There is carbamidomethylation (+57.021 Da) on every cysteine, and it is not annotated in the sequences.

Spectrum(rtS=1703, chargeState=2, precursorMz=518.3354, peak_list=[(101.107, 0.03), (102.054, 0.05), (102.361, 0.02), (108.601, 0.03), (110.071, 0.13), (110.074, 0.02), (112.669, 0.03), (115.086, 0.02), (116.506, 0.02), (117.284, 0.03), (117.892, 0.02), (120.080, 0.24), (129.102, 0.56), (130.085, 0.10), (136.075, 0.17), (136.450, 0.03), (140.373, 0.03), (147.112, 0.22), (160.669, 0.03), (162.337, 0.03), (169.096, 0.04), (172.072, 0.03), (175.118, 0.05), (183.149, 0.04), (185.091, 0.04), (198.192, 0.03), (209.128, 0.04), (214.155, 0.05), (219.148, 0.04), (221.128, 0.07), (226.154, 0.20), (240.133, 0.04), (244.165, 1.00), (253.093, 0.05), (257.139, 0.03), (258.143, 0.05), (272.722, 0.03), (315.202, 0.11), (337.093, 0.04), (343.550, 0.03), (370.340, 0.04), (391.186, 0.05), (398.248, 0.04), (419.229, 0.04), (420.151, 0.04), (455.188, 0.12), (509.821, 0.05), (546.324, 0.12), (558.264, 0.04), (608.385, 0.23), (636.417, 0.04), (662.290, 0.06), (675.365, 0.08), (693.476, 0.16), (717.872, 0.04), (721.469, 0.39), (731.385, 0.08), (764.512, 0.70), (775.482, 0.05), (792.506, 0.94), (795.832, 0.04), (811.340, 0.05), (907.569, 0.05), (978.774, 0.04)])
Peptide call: RQLPLLAPK
Estimated confidence: 0.99
Runners-up: none
Molecular formula: C48H86N14O11; Precursor error: -3.7 ppm; Backbone bonds with an ion: 5 of 8; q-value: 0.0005; From protein: D-lactate dehydrogenase (Cytochrome) (Fjoh_4811, A5FAF2); Location: 703-711; Species: Flavobacterium johnsoniae; Neutral mass: 1034.656 Da; Order not fixed by the main ion series: R1-L3, P4-L5
Peak assignments:
244.165: y2+
792.506: b7+
764.512: a7+
129.102: y1-H2O+
721.469: b6+
608.385: b5+
147.112: y1+
226.154: y2-H2O+
693.476: a6+
315.202: y3+
130.085: y1-NH3+
775.482: b7-NH3+
509.821: parent-NH3++
169.096: internal AP
398.248: b3+
101.107: immonium K

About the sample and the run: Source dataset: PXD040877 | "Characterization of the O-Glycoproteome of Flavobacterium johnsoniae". This sample is of Flavobacterium johnsoniae UW101 origin. Experimental condition: strain: UW101; extract: SDS-PAGE gel bands, trypsin digest. Digest: trypsin. Spectra were acquired on Orbitrap Fusion Lumos.